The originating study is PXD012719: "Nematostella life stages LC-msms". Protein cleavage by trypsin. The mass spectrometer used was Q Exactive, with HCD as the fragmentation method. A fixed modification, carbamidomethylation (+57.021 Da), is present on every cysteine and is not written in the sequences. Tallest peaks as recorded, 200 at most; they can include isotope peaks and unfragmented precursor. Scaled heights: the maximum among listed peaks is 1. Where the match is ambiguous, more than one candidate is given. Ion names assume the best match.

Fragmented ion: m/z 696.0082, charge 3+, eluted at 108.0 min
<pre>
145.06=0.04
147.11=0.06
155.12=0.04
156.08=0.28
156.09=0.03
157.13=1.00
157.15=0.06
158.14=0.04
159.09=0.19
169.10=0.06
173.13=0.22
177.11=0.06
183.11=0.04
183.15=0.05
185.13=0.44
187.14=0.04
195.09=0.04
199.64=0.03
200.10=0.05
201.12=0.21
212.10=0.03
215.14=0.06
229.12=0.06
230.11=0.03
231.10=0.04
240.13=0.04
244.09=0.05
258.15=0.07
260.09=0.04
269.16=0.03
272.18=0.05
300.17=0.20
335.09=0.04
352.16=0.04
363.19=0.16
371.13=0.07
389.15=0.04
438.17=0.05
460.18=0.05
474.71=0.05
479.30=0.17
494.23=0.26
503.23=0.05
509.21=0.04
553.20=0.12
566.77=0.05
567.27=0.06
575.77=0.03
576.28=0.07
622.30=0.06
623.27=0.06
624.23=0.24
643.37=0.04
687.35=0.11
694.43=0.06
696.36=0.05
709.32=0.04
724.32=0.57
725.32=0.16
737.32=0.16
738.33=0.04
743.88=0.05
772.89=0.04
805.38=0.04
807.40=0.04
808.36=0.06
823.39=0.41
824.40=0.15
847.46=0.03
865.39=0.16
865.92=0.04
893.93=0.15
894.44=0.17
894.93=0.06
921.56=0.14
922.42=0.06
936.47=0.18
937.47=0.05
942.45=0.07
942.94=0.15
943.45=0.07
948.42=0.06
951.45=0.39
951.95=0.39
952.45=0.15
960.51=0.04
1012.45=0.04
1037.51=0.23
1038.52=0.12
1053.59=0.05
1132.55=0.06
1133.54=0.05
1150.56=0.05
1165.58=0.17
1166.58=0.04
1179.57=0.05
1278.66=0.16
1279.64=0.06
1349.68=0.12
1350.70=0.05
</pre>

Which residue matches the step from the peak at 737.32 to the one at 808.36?
That is a gap of 71.04, so it matches alanine (A) (residue mass 71.04).

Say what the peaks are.
147.11 y1
157.13 a2
158.14 a2 13C
173.13 VT-CO internal
183.11 VT-H2O internal
185.13 b2
187.14 TL-CO internal
195.09 GH internal
201.12 VT internal
212.10 QT-H2O internal
215.14 TL internal
229.12 LD internal
230.11 QT internal
231.10 TE internal
244.09 DGA internal
258.15 y2-H2O
363.19 y3
494.23 y4
566.77 b12-H2O++
567.27 b12-NH3++
575.77 b12++
623.27 y5
709.32 a8
724.32 y6
725.32 y6 13C
737.32 b8
743.88 y13++
805.38 y7-H2O
808.36 b9
823.39 y7
824.40 y7 13C
893.93 y17++
894.44 y17++ 13C
894.93 y17++ 13C2
936.47 y8
937.47 y8 13C
942.45 y18-H2O++
942.94 y18-NH3++
943.45 y18-NH3++ 13C
951.45 y18++
951.95 y18++ 13C
952.45 y18++ 13C2
1037.51 y9
1038.52 y9 13C
1132.55 b12-H2O
1133.54 b12-NH3
1150.56 b12
1165.58 y10
1166.58 y10 13C
1278.66 y11
1349.68 y12

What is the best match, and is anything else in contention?
1. ALDGADGHAIQTLVTEMSEK [0.99]